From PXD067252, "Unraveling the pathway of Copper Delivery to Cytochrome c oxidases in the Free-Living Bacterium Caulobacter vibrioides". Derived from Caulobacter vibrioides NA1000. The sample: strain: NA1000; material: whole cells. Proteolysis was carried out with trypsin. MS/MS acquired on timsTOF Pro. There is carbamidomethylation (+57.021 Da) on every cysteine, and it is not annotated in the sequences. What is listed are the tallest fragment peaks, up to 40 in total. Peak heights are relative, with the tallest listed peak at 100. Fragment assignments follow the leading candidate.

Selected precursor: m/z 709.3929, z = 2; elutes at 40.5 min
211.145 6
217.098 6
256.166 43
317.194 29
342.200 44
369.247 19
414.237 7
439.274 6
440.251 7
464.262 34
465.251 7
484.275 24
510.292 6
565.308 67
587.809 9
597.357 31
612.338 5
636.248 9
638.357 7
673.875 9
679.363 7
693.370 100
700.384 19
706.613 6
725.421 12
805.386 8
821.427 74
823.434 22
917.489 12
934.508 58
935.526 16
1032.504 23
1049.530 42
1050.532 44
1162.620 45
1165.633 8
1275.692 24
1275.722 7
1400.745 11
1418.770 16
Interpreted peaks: {"y_3 +AAR": 317.194, "y_4 +F": 464.262, "y_5 +T": 565.308, "y_6 +Q": 693.370, "y_7 +Q": 821.427, "y_8 +L": 934.508, "y_9 +D": 1049.530, "y_10 +L": 1162.620, "y_11 +L": 1275.692, "y_11^2": 638.357, "y_12^2 +A": 673.875, "b_3 +AAL": 256.166, "b_4 +L": 369.247, "b_5 +D": 484.275, "b_6 +L": 597.357, "b_7 +Q": 725.421, "y_8-NH3": 917.489, "y_9-NH3": 1032.504, "precursor-H2O^2": 700.384, "LLD internal": 342.200, "y_9 M+1": 1050.532}
Candidate: AALLDLQQTFAAR
How sure: 99%
Share of listed intensity explained: 82%
Cleavages seen: 10 of 12
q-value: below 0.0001
Organism: Caulobacter vibrioides
Order not fixed by the main ion series: A11-R13